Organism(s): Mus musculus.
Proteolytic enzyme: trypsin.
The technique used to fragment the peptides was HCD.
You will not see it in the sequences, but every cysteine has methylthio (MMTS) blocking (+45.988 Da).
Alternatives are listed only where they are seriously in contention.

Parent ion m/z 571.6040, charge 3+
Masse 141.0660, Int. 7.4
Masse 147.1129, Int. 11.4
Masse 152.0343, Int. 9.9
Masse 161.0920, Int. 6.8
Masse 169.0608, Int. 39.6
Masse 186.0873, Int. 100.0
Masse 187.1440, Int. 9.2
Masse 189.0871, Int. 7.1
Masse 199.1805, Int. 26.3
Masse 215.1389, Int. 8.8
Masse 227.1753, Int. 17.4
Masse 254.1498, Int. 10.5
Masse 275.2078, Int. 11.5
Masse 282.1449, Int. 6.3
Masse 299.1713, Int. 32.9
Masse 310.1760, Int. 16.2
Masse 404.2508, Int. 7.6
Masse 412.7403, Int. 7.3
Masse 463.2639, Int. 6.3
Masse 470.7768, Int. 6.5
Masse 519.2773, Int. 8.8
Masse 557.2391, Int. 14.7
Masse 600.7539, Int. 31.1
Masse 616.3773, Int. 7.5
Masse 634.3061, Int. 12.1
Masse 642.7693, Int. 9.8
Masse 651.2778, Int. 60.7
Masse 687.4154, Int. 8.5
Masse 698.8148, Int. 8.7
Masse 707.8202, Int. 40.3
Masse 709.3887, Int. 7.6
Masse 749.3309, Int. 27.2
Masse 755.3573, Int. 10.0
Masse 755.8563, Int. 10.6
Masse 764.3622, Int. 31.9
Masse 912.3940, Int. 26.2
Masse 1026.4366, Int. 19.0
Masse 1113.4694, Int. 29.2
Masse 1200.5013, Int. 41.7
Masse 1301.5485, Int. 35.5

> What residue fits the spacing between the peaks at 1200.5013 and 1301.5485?
Delta = 101.0472; match: threonine (T) (residue mass 101.0477).

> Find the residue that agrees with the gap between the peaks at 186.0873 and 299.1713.
Gap 113.0840: leucine or isoleucine (L/I), residue mass 113.0841.

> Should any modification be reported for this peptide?
No reportable modification.

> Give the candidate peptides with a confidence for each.
GQLLTSSNYDDDEKK
Assignment confidence: 99%

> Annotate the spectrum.
- 186.09: b2
- 651.28: y11++
- 1200.50: y10
- 707.82: y12++
- 169.06: b2-NH3
- 1301.55: y11
- 299.17: b3
- 764.36: y13++
- 600.75: y10++
- 1113.47: y9
- 749.33: y6
- 199.18: internal LL-CO
- 912.39: y7
- 1026.44: y8
- 227.18: internal LL
- 557.24: y9++
- 634.31: y5
- 275.21: y2
- 147.11: y1
- 755.86: y13-NH3++
- 755.36: y13-H2O++
- 642.77: y11-NH3++
- 187.14: internal LT-CO
- 519.28: y4
- 215.14: internal LT
- 698.81: y12-H2O++
- 404.25: y3
- 189.09: internal TS
- 161.09: internal TS-CO
- 282.14: b3-NH3

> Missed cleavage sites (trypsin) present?
Uncut after K14; total 1.

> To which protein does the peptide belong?
DNA topoisomerase 2-alpha (Top2a, Q01320), residues 142 to 156 (other genes whose proteins hold it: 1).

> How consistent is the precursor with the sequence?
theoretical_mz=571.6040; error=+0.1 ppm.